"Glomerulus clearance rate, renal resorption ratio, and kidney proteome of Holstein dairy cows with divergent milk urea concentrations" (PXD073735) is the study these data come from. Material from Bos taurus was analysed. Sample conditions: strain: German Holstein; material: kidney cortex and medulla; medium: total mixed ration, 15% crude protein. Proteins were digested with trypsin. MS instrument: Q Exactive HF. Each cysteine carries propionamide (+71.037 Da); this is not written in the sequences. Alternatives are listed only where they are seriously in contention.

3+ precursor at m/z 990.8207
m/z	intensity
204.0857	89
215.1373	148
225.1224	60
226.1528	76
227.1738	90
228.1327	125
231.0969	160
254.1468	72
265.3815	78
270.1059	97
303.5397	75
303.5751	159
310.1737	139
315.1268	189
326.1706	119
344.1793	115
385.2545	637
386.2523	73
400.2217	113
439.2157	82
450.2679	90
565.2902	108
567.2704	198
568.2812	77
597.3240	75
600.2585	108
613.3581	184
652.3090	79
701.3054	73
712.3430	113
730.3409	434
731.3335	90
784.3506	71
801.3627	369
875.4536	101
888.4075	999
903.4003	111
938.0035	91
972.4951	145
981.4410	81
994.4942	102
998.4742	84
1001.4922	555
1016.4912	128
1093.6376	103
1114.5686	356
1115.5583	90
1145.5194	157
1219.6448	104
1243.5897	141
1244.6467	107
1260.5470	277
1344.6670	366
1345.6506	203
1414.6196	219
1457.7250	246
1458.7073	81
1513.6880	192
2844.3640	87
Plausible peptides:
#1 AQDLGDTTTLEDPGVITEILSAYQEYK | 99%
Modifications: none | Calculated monoisotopic mass: 2969.4393 Da | Error: +0.3 ppm | Explained intensity: 64% | Order not shown by the fragments: A1-D3, L4-G5, P13-G14, T17-E18, Y26-K27
Fragment assignments:
| m/z | ion |
|---|---|
| 215.1373 | internal TL |
| 227.1738 | internal IL |
| 231.0969 | internal TE |
| 254.1468 | internal PGV |
| 270.1059 | internal DPG |
| 310.1737 | y2 |
| 315.1268 | b3 |
| 326.1706 | internal TLE-H2O |
| 344.1793 | internal TLE |
| 439.2157 | y3 |
| 567.2704 | y4 |
| 597.3240 | internal PGVITE |
| 600.2585 | b6 |
| 701.3054 | b7 |
| 730.3409 | y5 |
| 784.3506 | b8-H2O |
| 801.3627 | y6 |
| 888.4075 | y7 |
| 903.4003 | b9 |
| 998.4742 | b10-H2O |
| 1001.4922 | y8 |
| 1016.4912 | b10 |
| 1114.5686 | y9 |
| 1145.5194 | b11 |
| 1243.5897 | y22^2+ |
| 1260.5470 | b12 |
| 1344.6670 | y11 |
| 1414.6196 | b14 |
| 1457.7250 | y12 |
| 1513.6880 | b15 |